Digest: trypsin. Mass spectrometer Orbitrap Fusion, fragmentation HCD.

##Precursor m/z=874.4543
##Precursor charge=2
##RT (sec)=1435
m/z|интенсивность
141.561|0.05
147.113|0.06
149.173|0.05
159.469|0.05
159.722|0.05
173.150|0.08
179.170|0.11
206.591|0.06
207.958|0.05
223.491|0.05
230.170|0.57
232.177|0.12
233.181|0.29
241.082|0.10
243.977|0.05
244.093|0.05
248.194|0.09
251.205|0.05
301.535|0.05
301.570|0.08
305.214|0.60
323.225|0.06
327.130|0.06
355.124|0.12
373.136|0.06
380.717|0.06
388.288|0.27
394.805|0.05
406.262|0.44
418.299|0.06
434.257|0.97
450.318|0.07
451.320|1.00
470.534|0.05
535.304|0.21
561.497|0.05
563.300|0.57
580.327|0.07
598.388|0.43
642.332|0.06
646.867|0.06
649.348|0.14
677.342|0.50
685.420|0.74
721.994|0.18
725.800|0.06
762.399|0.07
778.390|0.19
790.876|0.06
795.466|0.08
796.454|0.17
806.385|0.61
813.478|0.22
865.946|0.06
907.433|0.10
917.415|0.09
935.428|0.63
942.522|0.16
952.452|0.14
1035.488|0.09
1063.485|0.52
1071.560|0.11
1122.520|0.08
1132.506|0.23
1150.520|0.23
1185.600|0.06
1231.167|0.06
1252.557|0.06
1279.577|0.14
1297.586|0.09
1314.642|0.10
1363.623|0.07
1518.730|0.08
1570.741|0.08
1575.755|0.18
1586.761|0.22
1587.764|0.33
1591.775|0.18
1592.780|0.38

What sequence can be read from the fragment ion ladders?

Given a precursor m/z of 874.4543 and a charge of 2+, the neutral mass equals 1746.894 Da.

For the y series, read from the C-terminus and start from water plus a proton (19.018):
y1 451.320: +432.302 = K(+304.21)
y2 598.388: +147.068 = F
y3 685.420: +87.032 = S
y4 813.478: +128.058 = Q
y5 942.522: +129.044 = E
y6 1071.560: +129.038 = E
y7 1185.600: +114.040 = N
y8 1314.642: +129.042 = E
Whole peptide (MH+) minus the last y ion: 433.26 = E with the terminal +304.21

b series | from N-terminus | start H+ (1.007):
b1 434.257: +433.250 = E with the terminal +304.21
b2 563.300: +129.043 = E
b3 677.342: +114.042 = N
b4 806.385: +129.043 = E
b5 935.428: +129.043 = E
b6 1063.485: +128.057 = Q
b7 1150.520: +87.035 = S
b8 1297.586: +147.066 = F
Mass difference, last b ion to MH+ minus H2O: 432.30 = K(+304.21)

The peptide assignment is [TMTpro]-EENEEQSFK[TMTpro], for which the calculated mass is 1746.892 Da.

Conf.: very strong, 99%
Interpreted peaks: y1 (451.320) | y2 (598.388) | y3 (685.420) | y4 (813.478) | y5 (942.522) | y6 (1071.560) | y7 (1185.600) | y8 (1314.642) | b1 (434.257) | b2 (563.300) | b3 (677.342) | b4 (806.385) | b5 (935.428) | b6 (1063.485) | b7 (1150.520) | b8 (1297.586) | y4-H2O (795.466) | y4-NH3 (796.454) | b5-H2O (917.415) | b7-H2O (1132.506) | b8-H2O (1279.577) | a1 (406.262) | a2 (535.304) | a3 (649.348) | a4 (778.390) | a5 (907.433) | a6 (1035.488) | a7 (1122.520) | parent-NH3²⁺ (865.946) | internal-EN (244.093) | internal-ENE-H2O (355.124) | internal-ENE (373.136) | intact tag (305.214)